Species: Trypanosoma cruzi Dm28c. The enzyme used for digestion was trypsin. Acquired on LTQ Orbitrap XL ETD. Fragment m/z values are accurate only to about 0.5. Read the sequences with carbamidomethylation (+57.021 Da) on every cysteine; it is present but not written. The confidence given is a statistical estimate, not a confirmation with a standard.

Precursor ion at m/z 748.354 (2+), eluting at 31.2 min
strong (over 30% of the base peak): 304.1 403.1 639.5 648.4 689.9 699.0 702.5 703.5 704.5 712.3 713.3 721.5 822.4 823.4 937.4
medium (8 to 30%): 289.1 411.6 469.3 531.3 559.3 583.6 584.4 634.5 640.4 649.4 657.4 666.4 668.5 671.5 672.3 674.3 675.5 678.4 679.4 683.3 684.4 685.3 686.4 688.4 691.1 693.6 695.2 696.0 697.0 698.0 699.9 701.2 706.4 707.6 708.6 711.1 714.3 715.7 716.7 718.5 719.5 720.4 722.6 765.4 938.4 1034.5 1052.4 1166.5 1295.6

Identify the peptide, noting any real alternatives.
VTENDDGSFKVER 0.99

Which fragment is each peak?
304.1: y2
403.1: y3
469.3: y8^2
531.3: y4
559.3: b5
648.4: y11^2
674.3: b6
678.4: y5
679.4: y5 iso1
699.0: y12^2
765.4: y6
822.4: y7
823.4: y7 iso1
937.4: y8
938.4: y8 iso1
1034.5: y9-H2O
1052.4: y9
1166.5: y10
1295.6: y11

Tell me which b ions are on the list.
b5 and b6.

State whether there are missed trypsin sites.
After K10; 1 in total.